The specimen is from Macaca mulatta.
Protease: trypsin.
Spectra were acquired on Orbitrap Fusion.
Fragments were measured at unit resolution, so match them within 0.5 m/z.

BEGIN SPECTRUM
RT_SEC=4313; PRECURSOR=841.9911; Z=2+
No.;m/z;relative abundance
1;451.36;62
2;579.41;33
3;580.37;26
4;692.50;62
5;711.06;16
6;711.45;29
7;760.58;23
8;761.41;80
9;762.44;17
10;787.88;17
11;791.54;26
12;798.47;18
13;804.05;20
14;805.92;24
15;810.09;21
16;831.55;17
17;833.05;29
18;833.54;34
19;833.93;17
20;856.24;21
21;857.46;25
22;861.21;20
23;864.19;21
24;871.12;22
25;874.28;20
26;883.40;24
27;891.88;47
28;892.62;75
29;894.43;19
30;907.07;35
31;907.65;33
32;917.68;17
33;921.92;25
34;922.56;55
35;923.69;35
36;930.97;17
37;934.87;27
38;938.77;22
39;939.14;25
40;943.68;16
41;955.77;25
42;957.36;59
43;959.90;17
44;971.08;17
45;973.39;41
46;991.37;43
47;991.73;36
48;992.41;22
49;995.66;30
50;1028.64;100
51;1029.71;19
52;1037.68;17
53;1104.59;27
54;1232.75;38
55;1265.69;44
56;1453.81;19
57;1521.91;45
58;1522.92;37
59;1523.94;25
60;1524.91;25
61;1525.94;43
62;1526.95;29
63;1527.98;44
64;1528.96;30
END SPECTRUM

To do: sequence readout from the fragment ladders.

Charge 2+ and m/z 841.9911 put the neutral mass of the precursor at 1681.968 Da.

y ions: C-terminus first, starting mass water plus a proton (19.018):
y1 451.36: +432.34 = K(+304.21)
y2 579.41: +128.05 = Q
y3 692.50: +113.09 = L/I
y4 791.54: +99.04 = V
y5 922.56: +131.02 = M
y6 1037.68: +115.12 = D
y8 1265.69: +228.01 = a gap that may be D + L/I, or E + V, or M + P, or N + N (this step gives no order)
Subtracting the last y ion from MH+: 417.28 = L/I with the terminal +304.21

The b-ion series, read from the N-terminus, with a start of 1.007 (one proton):
b ion 761.41: +760.40 = unidentified residues
b ion 892.62: +131.21 = M
b ion 1104.59: +211.97 = a gap that may be D + P, or L/I + V (this step gives no order)
b ion 1232.75: +128.16 = Q
MH+ less water exceeds the last b ion by 432.21, corresponding to K(+304.21)

Result: (+304.21)-L[228.01 Da]DMVLQK(+304.21), incomplete where a mass is shown. Read L as L or I.

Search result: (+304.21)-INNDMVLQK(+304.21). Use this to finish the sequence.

The gap of 228.01 is NN, calculated 228.086.
The whole peptide comes to 1681.968 Da, against 1681.968 measured.

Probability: 99%
What each peak is: y1 at 451.36, y2 at 579.41, y3 at 692.50, b4 at 761.41, b4 13C at 762.44, y4 at 791.54, prec-H2O^2+ at 833.05, b5 at 892.62, y5 at 922.56, y5 13C at 923.69, y6 at 1037.68, b7 at 1104.59, b8 at 1232.75, y8 at 1265.69